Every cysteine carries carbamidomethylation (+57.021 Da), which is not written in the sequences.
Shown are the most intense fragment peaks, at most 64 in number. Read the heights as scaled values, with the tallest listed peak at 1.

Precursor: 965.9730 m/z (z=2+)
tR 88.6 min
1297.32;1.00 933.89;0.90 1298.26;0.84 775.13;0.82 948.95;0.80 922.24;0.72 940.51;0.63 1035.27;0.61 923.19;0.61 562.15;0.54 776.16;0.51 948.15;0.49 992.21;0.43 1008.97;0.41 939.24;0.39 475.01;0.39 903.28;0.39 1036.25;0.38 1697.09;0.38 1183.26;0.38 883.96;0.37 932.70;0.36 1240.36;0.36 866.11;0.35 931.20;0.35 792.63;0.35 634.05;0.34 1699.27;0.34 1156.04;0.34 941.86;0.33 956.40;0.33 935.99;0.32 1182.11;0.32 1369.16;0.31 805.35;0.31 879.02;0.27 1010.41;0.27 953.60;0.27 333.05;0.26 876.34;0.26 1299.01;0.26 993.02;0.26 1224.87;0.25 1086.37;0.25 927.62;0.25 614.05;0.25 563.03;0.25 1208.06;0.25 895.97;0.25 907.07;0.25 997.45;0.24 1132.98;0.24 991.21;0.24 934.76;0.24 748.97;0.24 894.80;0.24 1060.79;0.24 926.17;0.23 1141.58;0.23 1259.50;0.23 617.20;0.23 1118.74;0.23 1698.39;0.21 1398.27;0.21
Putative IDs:
1) SNFWVDFLM(+15.99)GGVSAAVSK [90%]
Formula: C88H131N21O26S; Theoretical neutral mass: 1929.9295 Da; Intensity explained: 34%; Backbone bonds with an ion: 8 of 17
Peak identities: 333.05 y_3; 475.01 y_5; 562.15 y_6; 775.13 y_9; 922.24 y_10; 1035.27 y_11; 1297.32 y_13; 634.05 b_5; 748.97 b_6; 879.02 b_7-NH3; 991.21 b_8-H2O; 992.21 b_8-NH3; 563.03 y_6 M+1; 776.16 y_9 M+1; 993.02 b_8-NH3 M+1; 1036.25 y_11 M+1; 1298.26 y_13 M+1

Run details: Proteins were digested with trypsin. Which fragmentation method? CID. Low-resolution MS/MS; allow 0.5 m/z on fragment masses.